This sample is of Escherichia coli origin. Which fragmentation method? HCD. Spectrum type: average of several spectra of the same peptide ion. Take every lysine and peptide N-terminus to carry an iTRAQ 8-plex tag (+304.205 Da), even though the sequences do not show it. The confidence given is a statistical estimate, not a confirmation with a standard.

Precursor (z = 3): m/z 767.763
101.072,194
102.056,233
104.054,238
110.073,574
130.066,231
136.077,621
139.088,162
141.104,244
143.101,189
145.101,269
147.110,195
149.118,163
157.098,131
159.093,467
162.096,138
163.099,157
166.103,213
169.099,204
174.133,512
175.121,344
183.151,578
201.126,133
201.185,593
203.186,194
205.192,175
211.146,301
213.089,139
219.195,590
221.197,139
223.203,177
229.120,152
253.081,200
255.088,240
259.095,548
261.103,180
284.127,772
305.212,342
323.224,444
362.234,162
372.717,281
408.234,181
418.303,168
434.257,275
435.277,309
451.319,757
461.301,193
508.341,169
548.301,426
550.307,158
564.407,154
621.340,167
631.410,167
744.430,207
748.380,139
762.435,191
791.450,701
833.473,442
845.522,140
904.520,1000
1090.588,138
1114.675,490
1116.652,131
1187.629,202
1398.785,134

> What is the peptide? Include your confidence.
ENITAAPADPILGLADLFR - confident, 99%

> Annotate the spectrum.
y1 (175.121) | y3 (435.277) | y4 (550.307) | y5 (621.340) | y7 (791.450) | y10 (1114.675) | b1 (434.257) | b2 (548.301) | b4 (762.435) | b5 (833.473) | b6 (904.520) | b9 (1187.629) | b4-H2O (744.430) | int PAD (284.127) | imm. E (102.056) | cleaved tag (305.212)

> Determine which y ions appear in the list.
y1, y3, y4, y5, y7 and y10.

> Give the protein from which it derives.
Aspartate aminotransferase (aspC, P00509), residues 3 to 21.